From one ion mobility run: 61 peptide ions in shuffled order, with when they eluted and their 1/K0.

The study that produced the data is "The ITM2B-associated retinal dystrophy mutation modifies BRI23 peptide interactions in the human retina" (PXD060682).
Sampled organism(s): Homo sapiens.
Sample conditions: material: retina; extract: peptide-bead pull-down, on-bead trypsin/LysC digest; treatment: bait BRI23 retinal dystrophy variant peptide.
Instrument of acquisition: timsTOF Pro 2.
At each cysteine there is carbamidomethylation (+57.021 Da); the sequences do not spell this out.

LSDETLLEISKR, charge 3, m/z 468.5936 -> 1/K0 0.758, RT 27.3 min
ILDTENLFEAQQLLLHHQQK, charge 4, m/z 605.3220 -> 1/K0 0.856, RT 37.9 min
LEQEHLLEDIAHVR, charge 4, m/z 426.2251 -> 1/K0 0.777, RT 30.8 min
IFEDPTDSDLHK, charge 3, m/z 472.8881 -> 1/K0 0.813, RT 15.8 min
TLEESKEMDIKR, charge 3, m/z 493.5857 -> 1/K0 0.786, RT 10.4 min
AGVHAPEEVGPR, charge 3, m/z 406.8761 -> 1/K0 0.754, RT 10.4 min
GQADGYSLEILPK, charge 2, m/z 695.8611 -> 1/K0 1.006, RT 31.0 min
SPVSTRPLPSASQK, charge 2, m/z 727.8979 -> 1/K0 1.038, RT 10.3 min
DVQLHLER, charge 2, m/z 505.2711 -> 1/K0 0.870, RT 16.7 min
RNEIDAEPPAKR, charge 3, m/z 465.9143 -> 1/K0 0.757, RT 7.3 min
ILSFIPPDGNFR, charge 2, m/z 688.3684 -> 1/K0 0.980, RT 35.9 min
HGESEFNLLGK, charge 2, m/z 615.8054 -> 1/K0 0.947, RT 22.7 min
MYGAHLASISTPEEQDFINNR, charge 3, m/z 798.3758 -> 1/K0 0.943, RT 30.2 min
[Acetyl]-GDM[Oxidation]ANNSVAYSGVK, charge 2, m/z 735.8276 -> 1/K0 1.005, RT 20.1 min
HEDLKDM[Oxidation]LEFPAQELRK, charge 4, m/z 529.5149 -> 1/K0 0.842, RT 33.0 min
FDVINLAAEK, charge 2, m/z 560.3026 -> 1/K0 0.894, RT 31.5 min
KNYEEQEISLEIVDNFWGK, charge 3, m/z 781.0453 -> 1/K0 1.039, RT 41.9 min
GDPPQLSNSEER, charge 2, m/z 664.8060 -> 1/K0 0.942, RT 9.9 min
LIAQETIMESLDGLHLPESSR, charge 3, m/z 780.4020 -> 1/K0 1.030, RT 41.4 min
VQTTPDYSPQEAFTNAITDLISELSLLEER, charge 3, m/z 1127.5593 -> 1/K0 1.225, RT 42.6 min
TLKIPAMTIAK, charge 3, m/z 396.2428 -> 1/K0 0.794, RT 27.2 min
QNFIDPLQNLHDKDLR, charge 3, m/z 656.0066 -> 1/K0 0.908, RT 30.5 min
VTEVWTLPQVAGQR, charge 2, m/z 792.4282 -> 1/K0 1.049, RT 33.7 min
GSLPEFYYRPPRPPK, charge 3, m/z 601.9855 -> 1/K0 0.846, RT 25.7 min
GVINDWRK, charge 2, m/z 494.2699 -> 1/K0 0.849, RT 13.9 min
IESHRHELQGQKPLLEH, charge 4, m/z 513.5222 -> 1/K0 0.858, RT 9.3 min
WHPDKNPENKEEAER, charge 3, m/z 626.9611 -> 1/K0 0.867, RT 6.6 min
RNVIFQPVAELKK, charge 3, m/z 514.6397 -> 1/K0 0.836, RT 22.2 min
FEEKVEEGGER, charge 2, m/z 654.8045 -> 1/K0 0.972, RT 8.3 min
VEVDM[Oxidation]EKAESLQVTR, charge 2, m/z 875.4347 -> 1/K0 1.102, RT 22.5 min
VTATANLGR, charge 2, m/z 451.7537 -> 1/K0 0.781, RT 9.5 min
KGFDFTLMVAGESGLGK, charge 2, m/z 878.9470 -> 1/K0 1.112, RT 37.5 min
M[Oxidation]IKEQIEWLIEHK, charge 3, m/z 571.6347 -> 1/K0 0.855, RT 36.1 min
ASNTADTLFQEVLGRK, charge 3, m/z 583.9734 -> 1/K0 0.848, RT 37.9 min
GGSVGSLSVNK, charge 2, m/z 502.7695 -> 1/K0 0.833, RT 11.5 min
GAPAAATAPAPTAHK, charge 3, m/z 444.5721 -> 1/K0 0.809, RT 7.6 min
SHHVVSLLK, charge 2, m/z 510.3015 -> 1/K0 0.875, RT 10.7 min
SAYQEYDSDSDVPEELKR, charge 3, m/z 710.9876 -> 1/K0 0.926, RT 20.4 min
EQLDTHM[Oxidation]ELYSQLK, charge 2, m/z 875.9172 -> 1/K0 1.138, RT 26.8 min
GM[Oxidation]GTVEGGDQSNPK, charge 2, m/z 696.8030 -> 1/K0 0.969, RT 7.7 min
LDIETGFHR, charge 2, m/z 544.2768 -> 1/K0 0.894, RT 19.8 min
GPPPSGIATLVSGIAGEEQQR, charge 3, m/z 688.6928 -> 1/K0 0.980, RT 39.6 min
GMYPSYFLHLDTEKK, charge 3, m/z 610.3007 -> 1/K0 0.873, RT 31.5 min
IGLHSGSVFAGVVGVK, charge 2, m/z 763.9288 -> 1/K0 1.066, RT 30.6 min
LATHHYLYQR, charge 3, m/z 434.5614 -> 1/K0 0.773, RT 9.7 min
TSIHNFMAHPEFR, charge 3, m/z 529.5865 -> 1/K0 0.877, RT 21.7 min
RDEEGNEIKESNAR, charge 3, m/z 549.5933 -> 1/K0 0.824, RT 5.6 min
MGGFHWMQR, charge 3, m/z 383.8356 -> 1/K0 0.754, RT 23.7 min
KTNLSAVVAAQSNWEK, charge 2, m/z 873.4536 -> 1/K0 1.109, RT 24.6 min
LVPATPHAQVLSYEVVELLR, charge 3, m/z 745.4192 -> 1/K0 0.940, RT 41.9 min
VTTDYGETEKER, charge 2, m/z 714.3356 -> 1/K0 1.023, RT 7.6 min
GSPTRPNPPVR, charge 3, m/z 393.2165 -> 1/K0 0.750, RT 7.8 min
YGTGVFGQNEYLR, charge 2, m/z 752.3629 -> 1/K0 1.047, RT 27.9 min
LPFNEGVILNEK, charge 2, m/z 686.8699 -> 1/K0 0.995, RT 32.3 min
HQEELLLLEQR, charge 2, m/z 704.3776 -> 1/K0 1.006, RT 27.6 min
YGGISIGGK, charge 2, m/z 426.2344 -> 1/K0 0.783, RT 16.3 min
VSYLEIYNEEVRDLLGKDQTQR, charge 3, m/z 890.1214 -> 1/K0 1.118, RT 41.4 min
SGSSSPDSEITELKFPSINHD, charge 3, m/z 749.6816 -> 1/K0 0.913, RT 32.7 min
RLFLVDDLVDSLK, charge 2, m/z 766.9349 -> 1/K0 1.114, RT 42.0 min
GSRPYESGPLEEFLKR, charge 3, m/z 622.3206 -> 1/K0 0.923, RT 31.1 min
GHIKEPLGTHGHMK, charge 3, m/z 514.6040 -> 1/K0 0.822, RT 5.7 min